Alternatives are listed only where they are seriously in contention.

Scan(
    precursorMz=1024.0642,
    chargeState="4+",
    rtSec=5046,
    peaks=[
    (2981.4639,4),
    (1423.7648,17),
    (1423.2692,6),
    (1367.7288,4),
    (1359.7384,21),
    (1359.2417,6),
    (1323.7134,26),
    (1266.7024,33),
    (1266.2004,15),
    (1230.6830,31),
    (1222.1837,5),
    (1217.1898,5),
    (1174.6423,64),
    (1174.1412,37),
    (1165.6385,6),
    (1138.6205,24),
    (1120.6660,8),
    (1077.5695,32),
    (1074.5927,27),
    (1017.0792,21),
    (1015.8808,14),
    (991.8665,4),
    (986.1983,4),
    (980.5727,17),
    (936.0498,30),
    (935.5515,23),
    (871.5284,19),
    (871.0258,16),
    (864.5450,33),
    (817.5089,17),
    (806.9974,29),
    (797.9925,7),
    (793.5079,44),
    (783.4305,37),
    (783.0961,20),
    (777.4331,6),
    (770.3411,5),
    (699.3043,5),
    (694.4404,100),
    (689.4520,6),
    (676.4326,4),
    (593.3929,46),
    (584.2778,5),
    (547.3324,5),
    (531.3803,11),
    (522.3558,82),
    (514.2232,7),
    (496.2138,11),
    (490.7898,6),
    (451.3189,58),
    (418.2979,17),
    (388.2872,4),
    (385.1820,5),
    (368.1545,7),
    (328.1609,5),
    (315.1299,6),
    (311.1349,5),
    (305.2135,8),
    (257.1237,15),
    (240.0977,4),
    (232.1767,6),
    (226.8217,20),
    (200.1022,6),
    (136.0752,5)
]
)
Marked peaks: y1 +K[TMTpro] at 451.3189, y2 +A at 522.3558, y3 +A at 593.3929, y4 +T at 694.4404, y5 +V at 793.5079, y6 +A at 864.5450, y9 +ANA at 1120.6660, b1 +[TMTpro]-L at 418.2979, b2 +L at 531.3803, b4 +GT at 689.4520, b5 +Q at 817.5089, b6 +Y at 980.5727, b9^2 +ISK[TMTpro] at 806.9974, b10^2 +Q at 871.0258, b11^2 +E at 935.5515, b12^2 +Y at 1017.0792, b13^2 +D at 1074.5927, b14^2 +Q at 1138.6205, b15^2 +A at 1174.1412, b16^2 +L at 1230.6830, b17^2 +A at 1266.2004, b18^2 +D at 1323.7134, b19^2 +A at 1359.2417, b20^2 +Q at 1423.2692, y4-H2O at 676.4326, b9-H2O^2 at 797.9925, internal QA at 200.1022, internal QQ at 257.1237, internal DQA at 315.1299, internal AQQ at 328.1609, internal QANA at 385.1820, immonium Y at 136.0752, whole tag at 305.2135, b10^2 iso1 at 871.5284, b11^2 iso1 at 936.0498, b15^2 iso1 at 1174.6423, b17^2 iso1 at 1266.7024, b20^2 iso1 at 1423.7648
Peptide: [TMTpro]-LLGTQYISK[TMTpro]QEYDQALADAQQANAAVTAAK[TMTpro], probability 0.99
Modified residues: a TMTpro tag on the N-terminus, a TMTpro tag on K9 and a TMTpro tag on K30 | Chemical formula: C162[13C]21H297N41[15N]6O57 | Theoretical neutral mass: 4092.2313 Da | Matched intensity: 78% | Cleavages seen: 24 of 29 | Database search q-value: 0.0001 | Neutral mass: 4092.228 Da

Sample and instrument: Proteins were subjected to digestion with trypsin. Instrument: Orbitrap Fusion Lumos.